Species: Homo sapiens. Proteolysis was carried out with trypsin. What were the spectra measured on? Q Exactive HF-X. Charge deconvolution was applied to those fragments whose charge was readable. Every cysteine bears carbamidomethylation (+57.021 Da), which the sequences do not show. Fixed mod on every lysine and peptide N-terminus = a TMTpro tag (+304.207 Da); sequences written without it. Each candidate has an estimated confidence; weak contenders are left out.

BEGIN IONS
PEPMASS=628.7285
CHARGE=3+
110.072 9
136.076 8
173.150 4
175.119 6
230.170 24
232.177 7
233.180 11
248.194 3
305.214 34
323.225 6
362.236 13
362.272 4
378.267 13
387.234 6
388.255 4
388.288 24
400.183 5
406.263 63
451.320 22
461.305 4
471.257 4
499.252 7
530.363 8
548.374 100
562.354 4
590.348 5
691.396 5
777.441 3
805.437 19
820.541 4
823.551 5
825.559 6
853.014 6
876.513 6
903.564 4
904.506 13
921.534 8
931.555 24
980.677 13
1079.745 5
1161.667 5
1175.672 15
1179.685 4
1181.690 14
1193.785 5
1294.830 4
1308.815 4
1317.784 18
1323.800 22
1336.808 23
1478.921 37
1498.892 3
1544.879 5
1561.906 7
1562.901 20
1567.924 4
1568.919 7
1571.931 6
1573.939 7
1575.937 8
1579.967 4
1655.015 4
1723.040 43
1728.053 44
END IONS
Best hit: TPSTNVKPK
Estimated confidence: 99%
Mods: only the fixed ones; Share of listed intensity explained: 51%; Backbone bonds with an ion: 7 of 8; Source protein: Palladin (PALLD, Q8WX93); Organism: Homo sapiens
Peak identities:
  451.320 y1
  548.374 y2
  980.677 y3
  1079.745 y4
  1193.785 y5
  1294.830 y6
  1478.921 y8
  406.263 b1
  590.348 b3
  691.396 b4
  805.437 b5
  904.506 b6
  1336.808 b7
  530.363 y2-H2O
  378.267 a1
  562.354 a3
  777.441 a5
  876.513 a6
  1308.815 a7
  400.183 internal-PSTN
  499.252 internal-PSTNV
  931.555 internal-PSTNVK
  305.214 whole tag